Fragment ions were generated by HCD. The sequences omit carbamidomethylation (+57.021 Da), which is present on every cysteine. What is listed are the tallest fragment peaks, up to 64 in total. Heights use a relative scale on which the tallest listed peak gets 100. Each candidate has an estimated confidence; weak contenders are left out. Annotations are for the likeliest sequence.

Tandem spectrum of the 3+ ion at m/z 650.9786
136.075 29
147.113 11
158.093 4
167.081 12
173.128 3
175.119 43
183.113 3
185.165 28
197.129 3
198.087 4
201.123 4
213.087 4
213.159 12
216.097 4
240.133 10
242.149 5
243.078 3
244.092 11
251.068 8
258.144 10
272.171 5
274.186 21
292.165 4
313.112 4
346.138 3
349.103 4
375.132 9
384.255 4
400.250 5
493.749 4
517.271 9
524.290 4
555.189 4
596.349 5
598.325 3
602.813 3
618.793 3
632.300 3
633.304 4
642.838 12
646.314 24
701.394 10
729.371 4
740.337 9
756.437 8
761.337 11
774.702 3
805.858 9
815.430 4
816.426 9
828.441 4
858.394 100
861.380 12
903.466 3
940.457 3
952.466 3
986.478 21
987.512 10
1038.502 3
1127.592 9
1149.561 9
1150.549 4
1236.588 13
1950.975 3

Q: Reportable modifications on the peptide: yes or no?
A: No reportable modification.

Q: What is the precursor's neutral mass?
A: First m/z − 1.00728, then × 3: 1949.914 Da.

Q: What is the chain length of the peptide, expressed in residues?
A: Its length is 16 residues.

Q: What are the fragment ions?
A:
m/z 175.119: y1
m/z 274.186: y2
m/z 517.271: y4
m/z 646.314: y5
m/z 761.337: y6
m/z 858.394: y7
m/z 986.478: y8
m/z 493.749: y8++
m/z 1149.561: y9
m/z 1236.588: y10
m/z 618.793: y10++
m/z 740.337: y12++
m/z 805.858: y13++
m/z 213.159: b2
m/z 158.093: y1-NH3
m/z 861.380: y14-NH3++
m/z 185.165: a2
m/z 198.087: internal QS-H2O
m/z 213.087: internal PD
m/z 216.097: internal QS
m/z 242.149: internal LQ
m/z 244.092: internal DQ
m/z 292.165: internal YK
m/z 375.132: internal QMD
m/z 136.075: imm Y

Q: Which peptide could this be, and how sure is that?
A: VLQMDQSYKPDENEVR
Match probability: 0.99
Close rivals: none close

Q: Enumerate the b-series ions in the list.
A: b2.